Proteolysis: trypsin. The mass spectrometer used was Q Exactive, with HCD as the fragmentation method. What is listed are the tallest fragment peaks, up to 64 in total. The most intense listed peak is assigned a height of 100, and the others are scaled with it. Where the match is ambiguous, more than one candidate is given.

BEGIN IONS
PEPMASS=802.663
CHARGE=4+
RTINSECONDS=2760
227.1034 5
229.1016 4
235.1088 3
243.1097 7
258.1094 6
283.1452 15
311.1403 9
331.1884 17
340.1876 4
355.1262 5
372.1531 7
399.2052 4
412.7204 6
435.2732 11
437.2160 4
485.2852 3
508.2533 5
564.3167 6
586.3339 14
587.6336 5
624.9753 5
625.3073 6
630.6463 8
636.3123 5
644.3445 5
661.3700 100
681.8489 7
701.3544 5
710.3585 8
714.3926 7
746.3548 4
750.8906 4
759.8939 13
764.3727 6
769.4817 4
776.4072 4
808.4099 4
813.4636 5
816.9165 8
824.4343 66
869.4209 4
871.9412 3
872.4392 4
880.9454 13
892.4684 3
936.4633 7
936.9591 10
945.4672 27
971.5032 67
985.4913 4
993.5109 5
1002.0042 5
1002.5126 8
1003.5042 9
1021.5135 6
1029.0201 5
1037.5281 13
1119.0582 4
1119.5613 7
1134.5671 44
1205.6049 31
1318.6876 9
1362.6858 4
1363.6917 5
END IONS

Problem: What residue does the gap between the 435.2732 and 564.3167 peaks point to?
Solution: Spacing 129.0435 -> glutamate (E), residue mass 129.0426.

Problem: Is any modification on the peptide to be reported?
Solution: None to report.

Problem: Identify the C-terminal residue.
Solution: Arginine [R].

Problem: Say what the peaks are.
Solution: 435.2732 -> y3 +LFR, 564.3167 -> y4 +E, 661.3700 -> y5 +P, 331.1884 -> y5 2+, 824.4343 -> y6 +Y, 412.7204 -> y6 2+, 971.5032 -> y7 +F, 1134.5671 -> y8 +Y, 1205.6049 -> y9 +A, 1318.6876 -> y10 +L, 437.2160 -> b4, 508.2533 -> b5 +A, 636.3123 -> b6 +Q, 764.3727 -> b7 +Q, 892.4684 -> b8 +K, 1021.5135 -> b9 +E, 625.3073 -> b11 2+ +PM, 1362.6858 -> b12 +I, 681.8489 -> b12 2+, 710.3585 -> b13 2+ +G, 759.8939 -> b14 2+ +V, 816.9165 -> b15 2+ +N, 880.9454 -> b16 2+ +Q, 587.6336 -> b16 3+, 945.4672 -> b17 2+ +E, 630.6463 -> b17 3+, 1002.0042 -> b18 2+ +L, 1037.5281 -> b19 2+ +A, 1119.0582 -> b20 2+ +Y, 644.3445 -> y5-NH3, 746.3548 -> b7-H2O, 1003.5042 -> b9-H2O, 701.3544 -> b13-H2O 2+, 750.8906 -> b14-H2O 2+, 808.4099 -> b15-NH3 2+, 871.9412 -> b16-H2O 2+, 872.4392 -> b16-NH3 2+, 936.4633 -> b17-H2O 2+, 936.9591 -> b17-NH3 2+, 1029.0201 -> b19-NH3 2+, 993.5109 -> a9, 227.1034 -> internal-EP, 229.1016 -> internal-PM, 235.1088 -> internal-AY, 243.1097 -> internal-NQ, 258.1094 -> internal-QE, 283.1452 -> internal-YF-CO, 311.1403 -> internal-YF, 340.1876 -> internal-PEL, 372.1531 -> internal-NQE, 399.2052 -> internal-PMIG, 1002.5126 -> b18 2+ iso1, 1119.5613 -> b20 2+ iso1, 1363.6917 -> b12 iso1

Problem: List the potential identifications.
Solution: EGIHAQQKEPMIGVNQELAYFYPELFR
Confidence: almost certain, 99%

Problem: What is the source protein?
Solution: Alpha-S1-casein (CSN1S1, P02662, Bos taurus), residues 140 to 166.

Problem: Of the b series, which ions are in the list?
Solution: b4, b5, b6, b7, b8, b9, b11, b12, b13, b14, b15, b16, b17, b18, b19 and b20.

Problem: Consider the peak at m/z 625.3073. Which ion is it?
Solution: For m/z 625.3073, the assignment is b11 2+: the first 11 residues (EGIHAQQKEPM), charge 2+.

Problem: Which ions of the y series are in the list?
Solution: y3, y4, y5, y6, y7, y8, y9 and y10.